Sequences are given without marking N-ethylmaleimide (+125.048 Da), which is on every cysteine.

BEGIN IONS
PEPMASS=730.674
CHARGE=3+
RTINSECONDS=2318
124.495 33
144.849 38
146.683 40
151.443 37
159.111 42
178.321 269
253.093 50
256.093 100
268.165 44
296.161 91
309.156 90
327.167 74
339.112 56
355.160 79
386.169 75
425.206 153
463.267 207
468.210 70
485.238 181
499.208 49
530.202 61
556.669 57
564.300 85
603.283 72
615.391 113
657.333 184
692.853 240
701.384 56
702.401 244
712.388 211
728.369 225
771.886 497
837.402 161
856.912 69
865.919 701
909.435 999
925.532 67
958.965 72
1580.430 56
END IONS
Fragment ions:
m/z 925.53: y8
m/z 463.27: y8(2+)
m/z 564.30: y10(2+) +SD
m/z 657.33: y12(2+) +GE
m/z 692.85: y13(2+) +A
m/z 728.37: y14(2+) +A
m/z 771.89: y15(2+) +S
m/z 837.40: y16(2+) +M
m/z 865.92: y17(2+) +G
m/z 909.44: y18(2+) +S
m/z 958.97: y19(2+) +V
m/z 856.91: y17-18(2+)
m/z 256.09: b3-18
Putative peptide: EGSVSGMSAAGESDIGTPRPER
Est. probability: 0.90
Formula: C87H144N28O36S | Calculated monoisotopic mass: 2189.0019 Da | Bond coverage: 10 of 21 | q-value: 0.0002 | From protein: BY PROTMAP: gi|472587140|gb|EMS24639.1| clock controlled protein [Rhodosporidium toruloides NP11] gi|647394674|emb|CDR35907.1| RHTO0S01e09890g1_1 [Rhodosporidium toruloides] (FGENESH: predicted gene_2.449, A0A0K3C6W6) | Species: Rhodotorula toruloides | Neutral mass: 2189.000 Da

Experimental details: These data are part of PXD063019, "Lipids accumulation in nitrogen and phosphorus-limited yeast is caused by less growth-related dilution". Species listed for the study: Yarrowia lipolytica and Rhodotorula toruloides. Sample details: strain: IFO0880; material: cells; method: label-free data-dependent acquisition, Orbitrap Fusion Lumos. Protein cleavage by trypsin. Method used for fragmentation: HCD.